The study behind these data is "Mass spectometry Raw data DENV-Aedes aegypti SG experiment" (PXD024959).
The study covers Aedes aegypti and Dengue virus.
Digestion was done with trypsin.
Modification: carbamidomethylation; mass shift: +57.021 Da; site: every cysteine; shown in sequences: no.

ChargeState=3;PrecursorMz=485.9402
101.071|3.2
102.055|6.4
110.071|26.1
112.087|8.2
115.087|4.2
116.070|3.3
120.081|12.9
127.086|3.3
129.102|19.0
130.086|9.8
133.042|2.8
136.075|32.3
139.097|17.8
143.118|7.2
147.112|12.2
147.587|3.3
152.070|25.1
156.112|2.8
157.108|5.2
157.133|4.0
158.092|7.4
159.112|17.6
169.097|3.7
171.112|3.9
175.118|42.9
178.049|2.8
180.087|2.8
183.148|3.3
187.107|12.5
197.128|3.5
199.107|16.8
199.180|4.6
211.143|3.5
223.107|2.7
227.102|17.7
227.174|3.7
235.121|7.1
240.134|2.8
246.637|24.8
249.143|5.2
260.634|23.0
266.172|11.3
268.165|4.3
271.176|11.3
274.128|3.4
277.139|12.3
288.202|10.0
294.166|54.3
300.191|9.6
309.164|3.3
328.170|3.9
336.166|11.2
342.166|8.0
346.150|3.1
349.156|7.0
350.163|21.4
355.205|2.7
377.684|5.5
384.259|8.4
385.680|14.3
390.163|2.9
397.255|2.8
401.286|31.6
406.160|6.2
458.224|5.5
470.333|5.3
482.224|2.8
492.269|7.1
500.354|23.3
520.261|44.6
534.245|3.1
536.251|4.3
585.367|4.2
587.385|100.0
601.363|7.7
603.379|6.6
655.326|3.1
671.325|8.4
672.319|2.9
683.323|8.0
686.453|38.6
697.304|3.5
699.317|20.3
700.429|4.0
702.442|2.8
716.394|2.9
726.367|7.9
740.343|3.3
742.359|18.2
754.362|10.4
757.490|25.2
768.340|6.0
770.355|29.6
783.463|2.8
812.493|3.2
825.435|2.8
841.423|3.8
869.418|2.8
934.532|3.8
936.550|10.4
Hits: unassigned
Measured neutral mass: 1454.799 Da